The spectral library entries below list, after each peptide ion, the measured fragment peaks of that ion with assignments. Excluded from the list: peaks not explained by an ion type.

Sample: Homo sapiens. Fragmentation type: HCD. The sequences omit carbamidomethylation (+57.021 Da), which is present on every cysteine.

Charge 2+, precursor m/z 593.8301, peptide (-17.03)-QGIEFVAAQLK
120.082   9% immonium F
129.103   13% y1-H2O
130.087   10% y1-NH3
147.114   13% y1
169.062   5% b2
171.114   7% internal-GI
200.104   11% internal-AQ
242.152   5% internal-QL
242.188   7% y2-H2O
243.135   43% internal-IE
254.152   77% a3
260.199   24% y2
271.142   27% internal-AAQ
277.120   7% internal-EF
282.147   46% b3
370.210   6% internal-VAAQ
370.250   10% y3-H2O
371.230   16% y3-NH3
383.194   6% a4
388.258   10% y3
390.205   12% internal-IEF
411.190   62% b4
459.296   37% y4
530.333   100% y5
558.258   20% b5
629.403   62% y6
776.472   42% y7
Assignment confidence: 99%